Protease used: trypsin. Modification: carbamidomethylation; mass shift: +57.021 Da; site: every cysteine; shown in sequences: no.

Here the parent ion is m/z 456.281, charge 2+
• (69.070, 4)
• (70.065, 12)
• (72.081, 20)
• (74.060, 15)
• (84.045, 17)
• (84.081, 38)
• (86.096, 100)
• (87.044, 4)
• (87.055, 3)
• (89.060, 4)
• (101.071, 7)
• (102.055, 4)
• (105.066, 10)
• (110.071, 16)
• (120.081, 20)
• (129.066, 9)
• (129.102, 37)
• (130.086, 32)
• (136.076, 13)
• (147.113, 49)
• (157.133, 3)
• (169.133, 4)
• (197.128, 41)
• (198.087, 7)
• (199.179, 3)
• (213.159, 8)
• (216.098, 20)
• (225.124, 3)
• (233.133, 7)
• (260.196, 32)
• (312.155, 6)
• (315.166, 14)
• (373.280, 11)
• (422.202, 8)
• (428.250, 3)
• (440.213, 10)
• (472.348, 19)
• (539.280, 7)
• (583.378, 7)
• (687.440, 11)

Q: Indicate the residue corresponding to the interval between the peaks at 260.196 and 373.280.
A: The match is leucine or isoleucine (L/I): gap 113.084, residue mass 113.084.

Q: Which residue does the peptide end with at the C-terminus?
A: The residue is lysine (K).

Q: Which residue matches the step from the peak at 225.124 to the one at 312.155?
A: The step is 87.031; serine (S) has residue mass 87.032 and matches it.

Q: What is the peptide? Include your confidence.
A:
1. [Gln->pyro-Glu]-QISQVILK | very strong

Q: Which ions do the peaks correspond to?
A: {"86.096": "L/I immonium", "147.113": "y1", "197.128": "a2", "84.081": "K-NH3 immonium", "129.102": "y1-H2O", "130.086": "y1-NH3", "260.196": "y2", "72.081": "V immonium", "216.098": "int. SQ", "472.348": "y4", "84.045": "a1", "315.166": "int. SQV", "373.280": "y3", "687.440": "y6", "440.213": "b4", "213.159": "int. VI", "422.202": "b4-H2O", "198.087": "int. SQ-H2O", "539.280": "b5", "583.378": "y5-NH3", "101.071": "Q immonium", "312.155": "b3", "428.250": "int. ISQV", "225.124": "b2"}

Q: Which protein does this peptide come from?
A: ParA family protein (F7218_06270, A0A1Q2PBS4, Helicobacter pylori), residues 70 to 77; number of other genes with the same peptide: 26.

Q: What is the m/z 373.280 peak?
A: The peak at m/z 373.280 is the ion y3, which here means the last 3 residues (ILK), charge 1+.